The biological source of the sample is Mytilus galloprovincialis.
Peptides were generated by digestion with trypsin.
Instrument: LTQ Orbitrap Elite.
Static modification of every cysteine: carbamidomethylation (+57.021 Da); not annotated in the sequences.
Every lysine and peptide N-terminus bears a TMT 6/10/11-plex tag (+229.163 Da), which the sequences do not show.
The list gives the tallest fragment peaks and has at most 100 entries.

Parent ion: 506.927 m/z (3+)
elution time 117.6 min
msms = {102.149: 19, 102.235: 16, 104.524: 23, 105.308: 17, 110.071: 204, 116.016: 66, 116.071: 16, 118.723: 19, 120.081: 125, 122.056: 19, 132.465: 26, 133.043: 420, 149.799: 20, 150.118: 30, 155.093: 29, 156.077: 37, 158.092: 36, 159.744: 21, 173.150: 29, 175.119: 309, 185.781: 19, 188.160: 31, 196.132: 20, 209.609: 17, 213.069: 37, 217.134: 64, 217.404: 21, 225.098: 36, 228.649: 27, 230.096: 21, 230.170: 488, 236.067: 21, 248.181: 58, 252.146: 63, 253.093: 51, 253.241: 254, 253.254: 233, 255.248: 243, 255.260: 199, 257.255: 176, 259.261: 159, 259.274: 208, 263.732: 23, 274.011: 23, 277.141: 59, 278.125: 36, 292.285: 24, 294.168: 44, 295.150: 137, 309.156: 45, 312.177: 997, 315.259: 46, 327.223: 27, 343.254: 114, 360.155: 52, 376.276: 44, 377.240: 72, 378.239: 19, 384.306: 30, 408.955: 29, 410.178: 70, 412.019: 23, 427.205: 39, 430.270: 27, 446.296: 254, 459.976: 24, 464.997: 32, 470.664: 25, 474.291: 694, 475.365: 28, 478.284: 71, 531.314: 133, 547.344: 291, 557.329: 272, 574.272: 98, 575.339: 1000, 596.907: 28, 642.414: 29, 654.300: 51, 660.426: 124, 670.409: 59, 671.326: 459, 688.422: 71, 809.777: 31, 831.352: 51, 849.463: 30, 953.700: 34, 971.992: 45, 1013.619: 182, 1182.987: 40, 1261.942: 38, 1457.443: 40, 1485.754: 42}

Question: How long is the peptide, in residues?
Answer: A total of 10 residues.

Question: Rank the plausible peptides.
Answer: PFTICPFDHR [almost certain, 99%]

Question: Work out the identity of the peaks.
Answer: y1 = 175.119 | y2 = 312.177 | y3 = 427.205 | y4 = 574.272 | y5 = 671.326 | y6 = 831.352 | b1 = 327.223 | b2 = 474.291 | b3 = 575.339 | b4 = 688.422 | y1-NH3 = 158.092 | y2-H2O = 294.168 | y2-NH3 = 295.150 | y3-NH3 = 410.178 | y5-NH3 = 654.300 | b3-H2O = 557.329 | b4-H2O = 670.409 | a2 = 446.296 | a3 = 547.344 | a4 = 660.426 | int(DH-CO) = 225.098 | int(DH) = 253.093 | int(PFD) = 360.155 | imm. H = 110.071 | imm. F = 120.081 | imm. C(cam) = 133.043 | cleaved tag = 230.170

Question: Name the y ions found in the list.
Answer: y1, y2, y3, y4, y5 and y6.

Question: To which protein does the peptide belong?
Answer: Methyltransferase type 11 domain-containing protein (MGAL_10B049670, A0A8B6H7Z8), residues 2 to 11.

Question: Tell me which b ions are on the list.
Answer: b1, b2, b3 and b4.